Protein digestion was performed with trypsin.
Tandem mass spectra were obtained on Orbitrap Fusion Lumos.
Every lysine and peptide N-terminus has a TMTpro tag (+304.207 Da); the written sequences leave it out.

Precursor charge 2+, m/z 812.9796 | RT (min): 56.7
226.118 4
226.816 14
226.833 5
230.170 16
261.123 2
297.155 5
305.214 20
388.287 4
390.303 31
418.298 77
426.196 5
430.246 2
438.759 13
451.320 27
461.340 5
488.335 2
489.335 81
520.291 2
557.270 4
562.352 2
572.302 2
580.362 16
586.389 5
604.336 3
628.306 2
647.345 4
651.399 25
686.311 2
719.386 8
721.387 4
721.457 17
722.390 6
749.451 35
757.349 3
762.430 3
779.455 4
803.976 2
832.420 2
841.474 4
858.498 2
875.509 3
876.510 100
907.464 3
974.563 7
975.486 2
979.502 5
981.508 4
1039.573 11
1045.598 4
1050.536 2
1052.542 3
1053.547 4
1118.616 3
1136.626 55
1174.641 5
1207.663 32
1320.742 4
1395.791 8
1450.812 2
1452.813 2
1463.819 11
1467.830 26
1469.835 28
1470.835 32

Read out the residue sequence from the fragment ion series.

Converting the precursor at m/z 812.9796 (2+) to neutral mass gives 1623.945 Da.

y series, C-terminal residue first, counted from water plus a proton (19.018):
y1 451.320: +432.302 = K(+304.21)
y2 580.362: +129.042 = E
y3 651.399: +71.037 = A
y4 779.455: +128.056 = Q
y5 876.510: +97.055 = P
y6 1039.573: +163.063 = Y
y7 1136.626: +97.053 = P
y8 1207.663: +71.037 = A
The gap from the last y ion to the whole peptide (MH+) is 417.29, which corresponds to L/I with the terminal +304.21

b ions, from the N-terminus, starting at a proton (1.007):
b1 418.298: +417.291 = L/I with the terminal +304.21
b2 489.335: +71.037 = A
b3 586.389: +97.054 = P
b4 749.451: +163.062 = Y
b6 974.563: +225.112 = a gap, perhaps P + Q
b7 1045.598: +71.035 = A
b8 1174.641: +129.043 = E
From the last b ion to the whole peptide (MH+, less water): 432.30 = K(+304.21)

The peptide comes out as IAPYPQAEK, calculated mass 1623.948 Da. The steps do not tell L from I, so the letters chosen there are not shown by the ladders.

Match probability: 99%
Fragment annotation:
internal PQ 226.118
internal PY 261.123
internal PQA 297.155
tag ion 305.214
a1 390.303
b1 418.298
internal PQAE 426.196
y5-NH3++ 430.246
y5++ 438.759
y1 451.320
a2 461.340
b2 489.335
y6++ 520.291
internal PYPQA 557.270
y2-H2O 562.352
y2 580.362
b3 586.389
y8++ 604.336
y3 651.399
internal PYPQAE 686.311
a4 721.457
b4 749.451
y4-NH3 762.430
y4 779.455
parent-H2O++ 803.976
y5-H2O 858.498
y5 876.510
b6 974.563
y6 1039.573
b7 1045.598
y7-H2O 1118.616
y7 1136.626
b8 1174.641
y8 1207.663